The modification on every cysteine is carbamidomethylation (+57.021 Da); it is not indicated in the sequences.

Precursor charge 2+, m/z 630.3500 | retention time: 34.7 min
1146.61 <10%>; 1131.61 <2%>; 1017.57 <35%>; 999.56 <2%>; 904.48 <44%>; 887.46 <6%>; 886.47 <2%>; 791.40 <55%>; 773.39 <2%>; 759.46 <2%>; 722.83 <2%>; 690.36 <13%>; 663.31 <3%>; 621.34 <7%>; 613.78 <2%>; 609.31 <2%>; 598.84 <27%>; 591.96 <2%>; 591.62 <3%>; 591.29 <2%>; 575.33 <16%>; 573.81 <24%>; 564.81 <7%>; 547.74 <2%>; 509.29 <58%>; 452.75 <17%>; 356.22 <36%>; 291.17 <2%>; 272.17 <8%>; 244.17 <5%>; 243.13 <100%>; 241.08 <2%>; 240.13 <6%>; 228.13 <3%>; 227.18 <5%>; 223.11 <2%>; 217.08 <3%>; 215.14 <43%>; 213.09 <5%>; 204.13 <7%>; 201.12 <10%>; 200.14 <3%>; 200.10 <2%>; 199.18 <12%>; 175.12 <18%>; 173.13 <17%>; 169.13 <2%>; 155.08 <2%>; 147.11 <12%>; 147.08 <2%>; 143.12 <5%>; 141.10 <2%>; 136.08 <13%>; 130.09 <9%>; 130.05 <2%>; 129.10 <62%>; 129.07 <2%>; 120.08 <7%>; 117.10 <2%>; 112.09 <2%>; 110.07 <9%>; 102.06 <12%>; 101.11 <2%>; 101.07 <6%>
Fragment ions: 101.07 (immonium Q); 101.11 (immonium K); 102.06 (immonium E); 112.09 (immonium R-NH3); 129.10 (y1-H2O); 130.09 (y1-NH3); 147.11 (y1); 199.18 (internal II-CO); 204.13 (y2); 215.14 (a2); 217.08 (internal TD); 227.18 (internal II); 243.13 (b2); 291.17 (y3); 356.22 (b3); 452.75 (y8(2+)); 509.29 (y9(2+)); 564.81 (y10-H2O(2+)); 573.81 (y10(2+)); 575.33 (y5); 621.34 (precursor-H2O(2+)); 690.36 (y6); 773.39 (y7-H2O); 791.40 (y7); 886.47 (y8-H2O); 887.46 (y8-NH3); 904.48 (y8); 999.56 (y9-H2O); 1017.57 (y9); 1146.61 (y10)
Possible sequences:
#1 IEIITDRQSGK | 0.99
Modifications: none
Molecular formula: C53H94N16O19
Monoisotopic mass: 1258.6881 Da
Mass error: -2.1 ppm
Cleavages seen: 9 of 10
Taxon: Homo sapiens
Precursor neutral mass: 1258.685 Da
Order taken from the database: R7-Q8

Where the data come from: Origin (species): Homo sapiens. Sample conditions: strain: K562; material: nuclear fraction; extract: total protein; method: nanoLC-MS/MS Q Exactive Plus, data-dependent. MS/MS fragmentation: HCD.